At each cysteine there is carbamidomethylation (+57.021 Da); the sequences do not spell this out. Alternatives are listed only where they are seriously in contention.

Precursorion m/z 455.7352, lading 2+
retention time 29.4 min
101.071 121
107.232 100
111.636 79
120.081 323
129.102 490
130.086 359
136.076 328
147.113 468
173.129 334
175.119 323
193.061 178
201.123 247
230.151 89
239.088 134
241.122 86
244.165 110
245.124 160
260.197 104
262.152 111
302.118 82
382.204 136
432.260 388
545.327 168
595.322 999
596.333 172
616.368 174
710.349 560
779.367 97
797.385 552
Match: LSDYGISR
Conf.: secure
Alternatives: none found
Modified residues: none
Formula: C39H63N11O14
Explained intensity: 55%
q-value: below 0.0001
From protein: Leucine-rich repeat serine/threonine-protein kinase 1 (LRRK1, Q38SD2)
Protein positions: 1407-1414
Taxon: Homo sapiens
Neutral mass: 909.456 Da
Residues whose order the peaks leave open: G5-I6
Fragment annotation: 136.076 immonium Y | 173.129 a2 | 175.119 y1 | 201.123 b2 | 245.124 y2-NH3 | 262.152 y2 | 432.260 y4 | 595.322 y5 | 710.349 y6 | 779.367 y7-H2O | 797.385 y7

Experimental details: Origin (species): Homo sapiens. Lysates click-reacted with TAMRA-biotin azide, streptavidin agarose enrichment, on-bead reduction, alkylation and trypsin digestion; nanoLC (50 cm PepMap, 155-min ACN gradient) on Orbitrap Fusion Lumos; Sequest HT search in Proteome Discoverer 2.2. Enzyme used for proteolysis: trypsin. Mass spectrometer Orbitrap Fusion Lumos, fragmentation HCD.